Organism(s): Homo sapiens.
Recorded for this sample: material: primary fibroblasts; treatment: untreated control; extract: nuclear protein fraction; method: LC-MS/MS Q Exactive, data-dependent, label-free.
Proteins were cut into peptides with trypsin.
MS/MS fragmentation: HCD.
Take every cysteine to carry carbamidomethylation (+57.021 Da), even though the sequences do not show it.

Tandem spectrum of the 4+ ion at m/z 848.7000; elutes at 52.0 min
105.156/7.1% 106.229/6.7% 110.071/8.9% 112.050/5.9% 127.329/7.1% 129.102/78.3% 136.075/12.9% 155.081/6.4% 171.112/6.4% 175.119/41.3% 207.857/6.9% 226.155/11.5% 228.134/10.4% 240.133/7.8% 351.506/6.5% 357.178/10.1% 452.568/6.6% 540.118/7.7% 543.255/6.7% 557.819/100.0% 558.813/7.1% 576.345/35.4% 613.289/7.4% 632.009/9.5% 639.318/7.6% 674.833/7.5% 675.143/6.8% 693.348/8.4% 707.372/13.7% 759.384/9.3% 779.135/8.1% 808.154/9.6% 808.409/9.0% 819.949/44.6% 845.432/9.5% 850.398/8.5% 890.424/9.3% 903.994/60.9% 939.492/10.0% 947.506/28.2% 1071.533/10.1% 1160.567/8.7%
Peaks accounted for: y1 175.119, y5 576.345, y10++ 557.819, y13++ 707.372, y15++ 819.949, y17++ 903.994, y18++ 947.506, y18+++ 632.009, b2 228.134, b3 357.178, b4 543.255, b5-NH3 639.318, int. PG 155.081, int. PK 226.155
Match: INEWLTKTPDGNKSPAPKPSDLRPGDVSSKR selected as M+1
Assignment confidence: good, 85%
Calculated monoisotopic mass: 3389.7692 Da
Explained intensity: 56%
Bonds covered: 10 of 30
Protein: Caldesmon (CALD1, Q05682)
Position in protein: 746-776
Species: Homo sapiens
Neutral mass: 3390.771 Da (M+1 peak)
Stretches of unproven order: I1-N2, L5-K13, P15-A16, P17-K18, P19-D21, L22-D26, V27-K30